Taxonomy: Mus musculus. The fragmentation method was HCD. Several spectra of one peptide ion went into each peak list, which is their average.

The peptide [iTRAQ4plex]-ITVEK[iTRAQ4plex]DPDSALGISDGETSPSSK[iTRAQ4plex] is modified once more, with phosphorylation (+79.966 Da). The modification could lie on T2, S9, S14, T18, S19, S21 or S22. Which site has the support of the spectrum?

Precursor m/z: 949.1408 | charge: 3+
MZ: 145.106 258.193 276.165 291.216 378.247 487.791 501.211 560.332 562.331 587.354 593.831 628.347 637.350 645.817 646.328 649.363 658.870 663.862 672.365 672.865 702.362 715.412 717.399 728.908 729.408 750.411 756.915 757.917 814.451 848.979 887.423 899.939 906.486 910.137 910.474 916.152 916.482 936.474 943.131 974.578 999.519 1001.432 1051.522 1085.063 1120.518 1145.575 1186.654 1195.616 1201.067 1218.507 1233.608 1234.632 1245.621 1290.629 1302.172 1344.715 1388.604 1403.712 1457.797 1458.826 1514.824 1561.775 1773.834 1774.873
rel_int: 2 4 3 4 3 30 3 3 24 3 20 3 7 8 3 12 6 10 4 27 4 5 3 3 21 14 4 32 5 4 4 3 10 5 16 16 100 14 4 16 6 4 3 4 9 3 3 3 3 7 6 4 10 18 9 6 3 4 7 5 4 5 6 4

Modification site S14, peptide [iTRAQ4plex]-ITVEK[iTRAQ4plex]DPDSALGIS[Phospho]DGETSPSSK[iTRAQ4plex]. Looking at y6 at 750.411 and y8 at 936.474, the match is with S14, not with T18. S14, not S9, is consistent with b10^2 at 672.865, b11^2 at 729.408 and b12^2 at 757.917. With the modification on S14 there is a fit to y5 at 649.363, y6 at 750.411 and y8 at 936.474; with it on S19 there is not.

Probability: 99%
Assignments: 145.11 (cleaved tag); 258.19 (b1); 291.22 (y1); 378.25 (y2); 487.79 (b6^2); 562.33 (y4); 587.35 (b4); 593.83 (b8^2); 628.35 (b9-H2O^2); 637.35 (b9^2); 645.82 (y12-H3PO4^2); 646.33 (y12-H3PO4^2 iso1); 649.36 (y5); 663.86 (b10-H2O^2); 672.87 (b10^2); 702.36 (y13-H3PO4^2); 729.41 (b11^2); 750.41 (y6); 757.92 (b12^2); 814.45 (b13^2); 848.98 (b14-H3PO4^2); 906.49 (b15-H3PO4^2); 916.48 (precursor-H3PO4^3); 936.47 (y8); 943.13 (precursor-H2O^3); 974.58 (b6); 999.52 (b17-H3PO4^2); 1120.52 (y10-H3PO4); 1145.58 (y20-H3PO4^2); 1186.65 (b8); 1218.51 (y10); 1233.61 (y11-H3PO4); 1234.63 (y11-H3PO4 iso1); 1245.62 (y22-H3PO4^2); 1290.63 (y12-H3PO4); 1344.72 (b10); 1388.60 (y12); 1403.71 (y13-H3PO4); 1457.80 (b11); 1514.82 (b12); 1561.78 (y15-H3PO4)